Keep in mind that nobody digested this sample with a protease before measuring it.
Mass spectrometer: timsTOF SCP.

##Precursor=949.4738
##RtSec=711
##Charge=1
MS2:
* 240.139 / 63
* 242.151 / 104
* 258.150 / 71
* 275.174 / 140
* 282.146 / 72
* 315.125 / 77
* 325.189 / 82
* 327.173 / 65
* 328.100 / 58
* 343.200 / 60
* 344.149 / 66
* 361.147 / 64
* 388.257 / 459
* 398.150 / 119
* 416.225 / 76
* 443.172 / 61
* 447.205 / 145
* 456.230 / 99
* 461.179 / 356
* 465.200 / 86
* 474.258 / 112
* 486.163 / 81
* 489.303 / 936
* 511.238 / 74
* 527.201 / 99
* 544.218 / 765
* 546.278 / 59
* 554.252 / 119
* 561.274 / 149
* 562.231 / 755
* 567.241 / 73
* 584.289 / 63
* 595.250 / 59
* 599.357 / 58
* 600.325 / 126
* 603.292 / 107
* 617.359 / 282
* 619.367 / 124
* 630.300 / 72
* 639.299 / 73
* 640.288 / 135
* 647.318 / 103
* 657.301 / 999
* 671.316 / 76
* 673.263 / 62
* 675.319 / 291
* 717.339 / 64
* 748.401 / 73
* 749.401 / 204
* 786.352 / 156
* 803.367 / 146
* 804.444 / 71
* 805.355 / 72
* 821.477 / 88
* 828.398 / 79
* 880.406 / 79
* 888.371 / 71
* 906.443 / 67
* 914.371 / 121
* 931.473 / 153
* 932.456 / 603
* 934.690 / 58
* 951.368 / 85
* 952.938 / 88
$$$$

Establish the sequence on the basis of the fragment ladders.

For precursor m/z 949.4738 and charge 1+: neutral mass 948.467 Da.

Here is the y series, read from the C-terminus and starting from water plus a proton (19.018):
y2 275.174: +256.156 = a gap (could be K + Q, in either order)
y3 388.257: +113.083 = L/I
y4 489.303: +101.046 = T
y5 617.359: +128.056 = Q
y6 748.401: +131.042 = M
Remaining mass between the last y ion and MH+: 201.07 = a gap (could be N + S, in either order)

Reading from the N-terminal end, the b series starts at a proton (1.007):
b ion 461.179: +460.172 = residues not identified by this step
b ion 562.231: +101.052 = T
b ion 675.319: +113.088 = L/I
b ion 803.367: +128.048 = Q
Between the last b ion and the whole peptide (MH+ - H2O): 128.10 = K

Reading, N- to C-terminus: [201.07]MQTLQK (unresolved stretches are given as masses). Any L could be I.

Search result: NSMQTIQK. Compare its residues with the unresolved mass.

NS accounts for the 201.07 gap (calc. 201.075).
The whole peptide comes to 948.470 Da, against 948.467 measured.

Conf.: 0.99
Fragment ions: 275.174 y2, 388.257 y3, 489.303 y4, 617.359 y5, 748.401 y6, 461.179 b4, 562.231 b5, 675.319 b6, 803.367 b7, 599.357 y5-H2O, 600.325 y5-NH3, 443.172 b4-H2O, 544.218 b5-H2O, 657.301 b6-H2O, 786.352 b7-NH3, 647.318 a6, 931.473 prec-H2O, 932.456 prec-NH3, 242.151 int. IQ, 325.189 int. QTI-H2O, 343.200 int. QTI